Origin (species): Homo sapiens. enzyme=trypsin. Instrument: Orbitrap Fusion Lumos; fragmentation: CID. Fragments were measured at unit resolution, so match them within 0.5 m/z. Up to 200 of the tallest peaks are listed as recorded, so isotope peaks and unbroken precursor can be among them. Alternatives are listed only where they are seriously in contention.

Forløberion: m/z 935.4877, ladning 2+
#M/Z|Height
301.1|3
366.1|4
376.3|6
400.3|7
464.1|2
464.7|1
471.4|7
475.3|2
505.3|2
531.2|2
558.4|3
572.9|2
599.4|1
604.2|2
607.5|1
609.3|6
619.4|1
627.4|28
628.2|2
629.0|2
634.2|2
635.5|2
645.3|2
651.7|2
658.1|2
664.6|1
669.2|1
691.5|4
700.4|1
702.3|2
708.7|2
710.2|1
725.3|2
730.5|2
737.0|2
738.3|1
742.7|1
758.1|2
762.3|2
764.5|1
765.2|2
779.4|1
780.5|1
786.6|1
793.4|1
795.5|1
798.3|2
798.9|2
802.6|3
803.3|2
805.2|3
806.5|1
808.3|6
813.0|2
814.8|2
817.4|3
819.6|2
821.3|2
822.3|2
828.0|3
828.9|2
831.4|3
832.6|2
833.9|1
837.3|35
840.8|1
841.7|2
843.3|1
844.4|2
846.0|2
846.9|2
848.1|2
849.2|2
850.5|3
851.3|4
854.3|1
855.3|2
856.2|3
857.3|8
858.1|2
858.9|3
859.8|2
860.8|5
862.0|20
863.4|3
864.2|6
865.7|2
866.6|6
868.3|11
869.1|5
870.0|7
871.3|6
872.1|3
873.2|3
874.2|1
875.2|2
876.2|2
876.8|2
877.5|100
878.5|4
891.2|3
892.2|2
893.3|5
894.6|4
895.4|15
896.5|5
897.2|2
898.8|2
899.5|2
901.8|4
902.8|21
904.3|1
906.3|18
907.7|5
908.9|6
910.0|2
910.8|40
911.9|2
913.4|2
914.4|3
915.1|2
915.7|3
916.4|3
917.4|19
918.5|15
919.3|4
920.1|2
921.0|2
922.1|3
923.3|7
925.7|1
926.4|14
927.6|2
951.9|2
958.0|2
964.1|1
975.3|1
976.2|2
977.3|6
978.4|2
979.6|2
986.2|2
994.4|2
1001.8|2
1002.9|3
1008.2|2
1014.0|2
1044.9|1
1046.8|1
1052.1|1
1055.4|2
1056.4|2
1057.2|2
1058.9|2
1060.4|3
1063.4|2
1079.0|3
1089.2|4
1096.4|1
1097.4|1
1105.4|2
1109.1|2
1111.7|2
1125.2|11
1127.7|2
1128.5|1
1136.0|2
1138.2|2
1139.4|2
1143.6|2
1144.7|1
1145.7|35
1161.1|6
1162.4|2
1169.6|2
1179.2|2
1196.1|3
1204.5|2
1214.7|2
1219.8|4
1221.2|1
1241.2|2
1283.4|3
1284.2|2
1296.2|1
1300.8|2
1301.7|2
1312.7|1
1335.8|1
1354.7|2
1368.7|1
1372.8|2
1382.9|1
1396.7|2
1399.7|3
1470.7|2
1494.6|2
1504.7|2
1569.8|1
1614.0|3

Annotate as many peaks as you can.
mz,ion
1145.7,y9
627.4,b5-98
906.3,y6
926.4,p-18^2
471.4,b3
400.3,b2
376.3,y1
866.6,b8-98
893.3,b7
558.4,b4
301.1,b1
1399.7,y11
822.3,b6
1494.6,b13
1301.7,y11-98
475.3,y2
1214.7,y10-98
1470.7,y12
1372.8,y12-98
628.2,b5-98+i

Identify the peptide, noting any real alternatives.
[TMT6plex]-AVASS[Phospho]PAATNSEVK[TMT6plex]
P(correct): 98%

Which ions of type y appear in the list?
y1, y2, y6, y9, y11 and y12.

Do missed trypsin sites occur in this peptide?
None were missed.